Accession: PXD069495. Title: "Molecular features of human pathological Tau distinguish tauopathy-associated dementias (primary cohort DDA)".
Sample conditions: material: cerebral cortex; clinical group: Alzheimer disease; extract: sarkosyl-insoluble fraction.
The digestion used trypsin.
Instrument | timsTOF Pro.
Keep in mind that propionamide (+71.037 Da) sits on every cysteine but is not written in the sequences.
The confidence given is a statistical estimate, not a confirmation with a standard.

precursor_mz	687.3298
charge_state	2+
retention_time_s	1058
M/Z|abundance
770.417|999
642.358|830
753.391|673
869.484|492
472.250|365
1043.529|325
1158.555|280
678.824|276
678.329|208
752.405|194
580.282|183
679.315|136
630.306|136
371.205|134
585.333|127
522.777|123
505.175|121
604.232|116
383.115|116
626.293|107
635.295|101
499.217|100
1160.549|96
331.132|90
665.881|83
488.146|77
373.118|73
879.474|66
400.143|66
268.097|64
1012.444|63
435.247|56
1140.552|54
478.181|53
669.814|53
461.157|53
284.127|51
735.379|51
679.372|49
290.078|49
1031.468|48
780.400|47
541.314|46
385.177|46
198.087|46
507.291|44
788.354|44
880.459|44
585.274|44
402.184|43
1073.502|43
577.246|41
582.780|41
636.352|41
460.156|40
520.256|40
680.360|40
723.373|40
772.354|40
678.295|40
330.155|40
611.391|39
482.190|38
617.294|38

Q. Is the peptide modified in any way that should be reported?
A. Nope.

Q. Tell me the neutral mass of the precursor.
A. The m/z less the proton mass (1.00728), all multiplied by 2, is 1372.645 Da.

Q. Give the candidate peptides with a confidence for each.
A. NTDCVQGLTHSK
Probability: 99%
Alternative assignments: none

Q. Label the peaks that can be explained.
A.
- y3, 371.21
- y4, 472.25
- y5, 585.33
- y6, 642.36
- y7, 770.42
- y8, 869.48
- y8++, 435.25
- y9, 1043.53
- y10, 1158.56
- y11++, 630.31
- b4, 505.18
- b5, 604.23
- y7-H2O, 752.41
- y7-NH3, 753.39
- y10-H2O, 1140.55
- b2-H2O, 198.09
- b4-NH3, 488.15
- precursor-H2O++, 678.33
- precursor-NH3++, 678.82
- internal DC, 290.08
- internal CVQ, 402.18